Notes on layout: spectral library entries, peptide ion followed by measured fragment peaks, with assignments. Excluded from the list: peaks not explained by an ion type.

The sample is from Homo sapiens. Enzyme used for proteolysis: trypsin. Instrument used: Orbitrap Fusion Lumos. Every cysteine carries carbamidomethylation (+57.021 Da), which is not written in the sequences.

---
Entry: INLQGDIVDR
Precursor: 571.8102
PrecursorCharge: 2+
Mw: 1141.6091
mz: [175.12,200.14,201.12,211.11,228.13,229.12,242.15,290.15,341.22,389.22,392.70,502.30,617.33,674.35,784.40,785.38,802.41,915.50,1012.51,1029.53]
intensity: [395,276,335,187,867,126,137,75,164,145,72,311,125,919,90,226,660,999,63,274]
label: ["y1","a2","DI-CO internal","b2-NH3","b2","DI internal","LQ internal","y2","b3","y3","y7-H2O^2","y4","y5","y6","y7-H2O","y7-NH3","y7","y8","y9-NH3","y9"]
Confidence in the match: 0.99